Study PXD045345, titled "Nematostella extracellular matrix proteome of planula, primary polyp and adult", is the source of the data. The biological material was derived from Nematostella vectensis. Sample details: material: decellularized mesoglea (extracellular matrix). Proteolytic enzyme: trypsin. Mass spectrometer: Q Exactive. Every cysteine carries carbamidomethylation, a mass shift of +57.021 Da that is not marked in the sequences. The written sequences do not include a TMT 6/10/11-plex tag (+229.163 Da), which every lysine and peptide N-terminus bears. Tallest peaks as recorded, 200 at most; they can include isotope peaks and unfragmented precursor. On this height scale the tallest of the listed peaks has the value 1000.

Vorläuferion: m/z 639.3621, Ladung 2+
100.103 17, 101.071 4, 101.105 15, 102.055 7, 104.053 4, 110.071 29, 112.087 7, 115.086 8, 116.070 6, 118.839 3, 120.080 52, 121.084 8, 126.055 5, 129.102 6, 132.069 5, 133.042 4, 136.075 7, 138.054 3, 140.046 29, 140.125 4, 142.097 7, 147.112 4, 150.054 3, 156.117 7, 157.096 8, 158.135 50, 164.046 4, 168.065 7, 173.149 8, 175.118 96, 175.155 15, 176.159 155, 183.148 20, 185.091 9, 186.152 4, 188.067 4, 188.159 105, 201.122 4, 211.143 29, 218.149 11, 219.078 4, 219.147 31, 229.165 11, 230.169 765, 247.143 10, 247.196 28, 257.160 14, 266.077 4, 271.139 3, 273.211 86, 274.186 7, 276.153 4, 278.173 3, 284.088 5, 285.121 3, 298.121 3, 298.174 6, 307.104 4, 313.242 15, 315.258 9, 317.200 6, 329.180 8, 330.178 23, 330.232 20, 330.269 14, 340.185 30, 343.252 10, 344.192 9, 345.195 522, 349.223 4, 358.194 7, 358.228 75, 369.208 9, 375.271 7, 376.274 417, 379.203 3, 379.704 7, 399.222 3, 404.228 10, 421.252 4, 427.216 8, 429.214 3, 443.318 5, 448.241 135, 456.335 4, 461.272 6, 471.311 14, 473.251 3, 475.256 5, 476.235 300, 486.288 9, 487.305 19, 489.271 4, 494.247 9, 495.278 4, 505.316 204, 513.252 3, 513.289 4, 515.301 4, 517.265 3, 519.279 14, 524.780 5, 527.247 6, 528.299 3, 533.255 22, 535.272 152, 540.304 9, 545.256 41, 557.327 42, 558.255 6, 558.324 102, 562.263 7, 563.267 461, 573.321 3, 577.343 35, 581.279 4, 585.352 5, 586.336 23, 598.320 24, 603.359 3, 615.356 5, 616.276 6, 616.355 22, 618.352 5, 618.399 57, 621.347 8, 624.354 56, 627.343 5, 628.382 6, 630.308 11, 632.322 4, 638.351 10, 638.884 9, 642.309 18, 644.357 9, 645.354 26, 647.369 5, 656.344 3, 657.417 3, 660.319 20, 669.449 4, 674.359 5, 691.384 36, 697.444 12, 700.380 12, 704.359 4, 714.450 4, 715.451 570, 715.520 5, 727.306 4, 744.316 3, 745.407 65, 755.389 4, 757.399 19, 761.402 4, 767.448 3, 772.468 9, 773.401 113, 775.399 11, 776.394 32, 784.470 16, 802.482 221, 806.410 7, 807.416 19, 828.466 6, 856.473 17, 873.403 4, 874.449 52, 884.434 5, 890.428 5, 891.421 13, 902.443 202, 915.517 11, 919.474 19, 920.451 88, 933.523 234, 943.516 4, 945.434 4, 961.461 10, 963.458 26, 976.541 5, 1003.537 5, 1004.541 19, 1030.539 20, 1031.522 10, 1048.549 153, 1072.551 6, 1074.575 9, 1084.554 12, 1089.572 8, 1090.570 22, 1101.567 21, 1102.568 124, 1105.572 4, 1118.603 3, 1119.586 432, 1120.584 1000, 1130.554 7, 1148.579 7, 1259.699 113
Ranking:
1. DMSPLEK	99%
Mods: only the fixed ones; Elemental formula: C50[13C]8H98N10[15N]2O17S; Precursor error: -0.5 ppm; Share of listed intensity explained: 55%; Bond coverage: 6 of 6; Taxon: Nematostella vectensis; Order not shown by the fragments: none
Labelled peaks: y1 at 376.274, y2 at 505.316, y3 at 618.399, y4 at 715.451, y4^2+ at 358.228, y5 at 802.482, y6 at 933.523, b1 at 345.195, b2 at 476.235, b3 at 563.267, b4 at 660.319, b5 at 773.401, b6 at 902.443, y2-H2O at 487.305, y4-H2O at 697.444, y4-H2O^2+ at 349.223, y5-H2O at 784.470, y6-H2O at 915.517, b3-H2O at 545.256, b4-H2O at 642.309, b5-H2O at 755.389, b6-H2O at 884.434, a1 at 317.200, a2 at 448.241, a3 at 535.272, a4 at 632.322, a5 at 745.407, a6 at 874.449, int SP-CO at 157.096, int PL-CO at 183.148, int SP at 185.091, int PL at 211.143, int MS at 219.078, int SPL at 298.174, int PLE at 340.185, int SPLE at 427.216, int MSPL at 429.214, imm. E at 102.055, imm. M at 104.053, cleaved tag at 230.169